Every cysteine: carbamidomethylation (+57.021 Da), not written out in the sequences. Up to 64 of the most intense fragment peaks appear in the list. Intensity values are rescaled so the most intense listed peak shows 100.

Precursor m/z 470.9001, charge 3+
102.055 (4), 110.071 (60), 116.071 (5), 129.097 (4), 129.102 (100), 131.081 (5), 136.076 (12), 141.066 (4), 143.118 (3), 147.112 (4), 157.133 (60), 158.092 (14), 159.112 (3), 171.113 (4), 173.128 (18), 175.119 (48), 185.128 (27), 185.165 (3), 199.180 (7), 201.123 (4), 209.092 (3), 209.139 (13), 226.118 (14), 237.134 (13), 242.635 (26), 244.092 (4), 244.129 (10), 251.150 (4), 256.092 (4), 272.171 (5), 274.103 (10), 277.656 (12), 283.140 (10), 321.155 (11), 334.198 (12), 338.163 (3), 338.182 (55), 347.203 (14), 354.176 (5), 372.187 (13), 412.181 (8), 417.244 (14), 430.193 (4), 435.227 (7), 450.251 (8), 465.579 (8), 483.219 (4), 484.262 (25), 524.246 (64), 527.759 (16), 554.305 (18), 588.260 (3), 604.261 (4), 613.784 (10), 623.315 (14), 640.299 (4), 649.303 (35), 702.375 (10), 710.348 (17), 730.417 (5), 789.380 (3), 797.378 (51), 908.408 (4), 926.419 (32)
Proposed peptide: IAGDKESSVGEYR - 99%
Chemical formula: C59H95N17O23
Precursor mass error: -0.1 ppm
Matched intensity: 51%
Cleavages seen: 10 of 12
Protein: Exported protein (VSAL_II0969, B6ESN2)
Protein positions: 49-61
Observed mass: 1409.678 Da
Order taken from the database: G3-D4, G10-E11
Assignments: 102.055 is imm(E), 136.076 is imm(Y), 157.133 is a2, 158.092 is y1-NH3, 175.119 is y1, 185.128 is b2, 244.092 is internal AGD, 244.129 is internal DK, 321.155 is y2-NH3, 338.182 is y2, 372.187 is internal AGDK, 430.193 is internal GDKE, 524.246 is y4, 527.759 is y9 2+, 613.784 is y11 2+, 623.315 is y5, 640.299 is y12-H2O 2+, 649.303 is y12 2+, 710.348 is y6, 797.378 is y7, 908.408 is y8-H2O, 926.419 is y8

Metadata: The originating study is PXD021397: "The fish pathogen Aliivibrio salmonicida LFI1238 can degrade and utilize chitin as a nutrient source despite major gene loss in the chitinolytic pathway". Species sampled: Aliivibrio salmonicida LFI1238. Sample conditions: strain: LFI1238; medium: minimal medium with 1% beta-chitin as sole carbon source; time: mid-exponential phase. The digestion used trypsin. The instrument in this experiment was Q Exactive; ions were fragmented by HCD.